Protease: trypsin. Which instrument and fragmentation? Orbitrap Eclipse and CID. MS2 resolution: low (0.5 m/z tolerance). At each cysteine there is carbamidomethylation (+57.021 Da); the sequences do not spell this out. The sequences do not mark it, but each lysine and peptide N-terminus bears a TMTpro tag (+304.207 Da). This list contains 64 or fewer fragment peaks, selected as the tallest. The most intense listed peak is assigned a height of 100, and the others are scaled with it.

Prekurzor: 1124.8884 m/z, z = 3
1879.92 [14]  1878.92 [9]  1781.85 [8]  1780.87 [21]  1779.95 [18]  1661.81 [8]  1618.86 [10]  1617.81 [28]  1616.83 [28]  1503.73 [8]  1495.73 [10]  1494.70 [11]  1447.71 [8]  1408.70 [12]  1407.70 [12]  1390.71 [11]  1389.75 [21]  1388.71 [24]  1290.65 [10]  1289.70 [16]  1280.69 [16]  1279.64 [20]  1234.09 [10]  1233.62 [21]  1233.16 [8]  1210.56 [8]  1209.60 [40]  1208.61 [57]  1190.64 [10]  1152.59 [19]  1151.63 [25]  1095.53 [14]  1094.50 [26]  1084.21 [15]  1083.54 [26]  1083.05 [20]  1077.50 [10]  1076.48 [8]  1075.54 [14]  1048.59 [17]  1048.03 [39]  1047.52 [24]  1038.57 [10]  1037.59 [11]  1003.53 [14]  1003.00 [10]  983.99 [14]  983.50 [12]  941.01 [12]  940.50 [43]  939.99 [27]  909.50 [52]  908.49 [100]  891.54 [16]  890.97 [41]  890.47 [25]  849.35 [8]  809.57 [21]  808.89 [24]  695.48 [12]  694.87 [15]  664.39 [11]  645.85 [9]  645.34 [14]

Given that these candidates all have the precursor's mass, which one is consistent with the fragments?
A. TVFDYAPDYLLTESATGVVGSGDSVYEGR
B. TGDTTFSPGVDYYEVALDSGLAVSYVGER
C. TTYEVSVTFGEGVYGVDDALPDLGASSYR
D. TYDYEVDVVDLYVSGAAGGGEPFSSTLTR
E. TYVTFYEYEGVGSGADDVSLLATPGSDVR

Select D (TYDYEVDVVDLYVSGAAGGGEPFSSTLTR).

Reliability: firm
Ions assigned: y6 664.39, y8 908.49, y9 1037.59, y10 1094.50, y11 1151.63, y12 1208.61, y13 1279.64, y15 1407.70, y16 1494.70, b6 1075.54, b8 1289.70, b9 1388.71, b10 1503.73, b11 1616.83, b12 1779.95, b13 1878.92, b14²⁺ 983.50, b21²⁺ 1233.16, y10-NH3 1077.50, b15-H2O²⁺ 1003.00, y8-H2O or b12²⁺ 890.47, b16²⁺ or a6 1047.52, b17²⁺ or y22-H2O²⁺ 1083.05, b7 or y12-H2O 1190.64, y8+i 909.50, y10+i 1095.53, y11+i 1152.59, y12+i 1209.60, y13+i 1280.69, b8+i 1290.65, b9+i 1389.75, y15+i 1408.70, y16+i 1495.73, b11+i 1617.81, b12+i 1780.87